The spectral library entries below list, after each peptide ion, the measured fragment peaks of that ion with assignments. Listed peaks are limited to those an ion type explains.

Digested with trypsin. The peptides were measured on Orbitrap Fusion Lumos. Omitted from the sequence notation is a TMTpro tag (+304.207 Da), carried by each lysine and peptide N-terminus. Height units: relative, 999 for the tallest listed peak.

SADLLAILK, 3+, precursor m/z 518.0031
199.180 26 internal LL-CO
227.175 11 internal LL
282.705 16 y2^2
305.214 31 whole tag
392.246 22 b1
451.319 623 y1
463.283 22 b2
564.403 579 y2
578.309 580 b3
663.398 40 a4
677.487 126 y3
691.393 999 b4
748.523 79 y4
776.482 28 a5
804.477 273 b5
847.519 15 a6
875.514 360 b6
988.596 14 b7
Est. probability: 0.99

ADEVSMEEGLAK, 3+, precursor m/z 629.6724
259.092 79 internal EE
305.214 227 whole tag
316.112 93 internal EEG
451.318 999 y1
491.281 160 b2
522.355 752 y2
620.319 462 b3
635.443 180 y3
675.435 180 y4-NH3
692.460 263 y4
719.387 546 b4
788.407 546 b5-H2O
806.418 606 b5
919.443 152 b6-H2O
937.461 190 b6
1252.562 102 b9
Est. probability: 0.99